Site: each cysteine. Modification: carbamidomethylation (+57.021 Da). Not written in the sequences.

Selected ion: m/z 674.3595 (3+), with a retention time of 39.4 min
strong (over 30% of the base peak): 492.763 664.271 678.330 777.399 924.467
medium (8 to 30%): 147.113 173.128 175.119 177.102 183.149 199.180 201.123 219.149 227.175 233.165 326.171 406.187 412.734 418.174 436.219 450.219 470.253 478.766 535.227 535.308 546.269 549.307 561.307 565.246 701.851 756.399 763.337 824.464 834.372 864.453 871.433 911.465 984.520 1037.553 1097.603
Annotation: y1 (147.113), y4 (450.219), y5 (565.246), y6 (678.330), y7 (777.399), y8 (924.467), y9 (1037.553), b3 (418.174), b4 (546.269), b7 (871.433), b7^2 (436.219), b8 (984.520), b8^2 (492.763), b9 (1097.603), b9^2 (549.307), b15-H2O^2 (864.453), int II-CO (199.180), int II (227.175), int PLD (326.171)
Best match: KCEKPLDIIFVLDSSEK
Reliability: 99%
Alternative assignments: none
Molecular formula: C90H149N21O29S
Backbone bonds with an ion: 10 of 16
Observed mass: 2020.057 Da

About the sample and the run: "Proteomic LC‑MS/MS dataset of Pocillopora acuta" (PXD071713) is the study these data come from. Organism: Pocillopora acuta. Sample conditions: material: whole larvae (pool of 10); time: planula larva. The proteins had been digested by trypsin. Precursors were fragmented using HCD; instrument: Q Exactive HF.